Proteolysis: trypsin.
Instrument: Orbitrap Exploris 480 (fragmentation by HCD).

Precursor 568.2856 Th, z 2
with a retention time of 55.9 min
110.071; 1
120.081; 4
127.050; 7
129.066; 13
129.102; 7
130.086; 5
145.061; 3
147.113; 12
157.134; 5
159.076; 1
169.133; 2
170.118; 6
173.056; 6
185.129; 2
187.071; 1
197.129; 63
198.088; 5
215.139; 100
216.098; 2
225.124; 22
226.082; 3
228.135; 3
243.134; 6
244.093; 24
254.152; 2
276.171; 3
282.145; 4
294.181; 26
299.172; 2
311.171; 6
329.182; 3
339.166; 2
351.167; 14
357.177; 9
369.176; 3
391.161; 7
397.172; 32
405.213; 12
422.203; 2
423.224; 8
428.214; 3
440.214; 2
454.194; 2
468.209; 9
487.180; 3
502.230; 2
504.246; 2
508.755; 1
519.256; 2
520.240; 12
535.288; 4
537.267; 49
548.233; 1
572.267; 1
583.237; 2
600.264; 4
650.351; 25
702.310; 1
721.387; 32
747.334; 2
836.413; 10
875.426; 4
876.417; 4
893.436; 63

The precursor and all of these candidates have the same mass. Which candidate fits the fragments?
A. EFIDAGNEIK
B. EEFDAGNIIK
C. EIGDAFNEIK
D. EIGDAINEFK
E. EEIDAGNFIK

EIGDAINEFK, option D. Matched b and y ions: 2 for A, 1 for B, 7 for C, 9 for D and 1 for E.

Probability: 0.99
Peak assignments: 215.139 a2, 893.436 y8, 537.267 y4, 397.172 b4-H2O, 721.387 y6, 294.181 y2, 650.351 y5, 244.093 int(NE), 225.124 b2-H2O, 405.213 y3-H2O, 147.113 y1, 520.240 y4-NH3, 836.413 y7, 357.177 int(INE), 468.209 b5-H2O, 423.224 y3, 129.102 y1-H2O, 391.161 int(NEF), 243.134 b2, 173.056 int(GD), 130.086 y1-NH3, 157.134 int(AI-CO), 875.426 y8-H2O, 282.145 b3-H2O, 120.081 F immonium, 876.417 y8-NH3, 145.061 int(GD-CO), 276.171 y2-H2O, 226.082 int(NE-H2O), 428.214 int(AINE), 228.135 int(IN), 299.172 int(AIN), 185.129 int(AI), 519.256 y4-H2O, 216.098 int(NE-CO), 504.246 int(INEF), 339.166 int(INE-H2O), 187.071 int(DA), 159.076 int(DA-CO)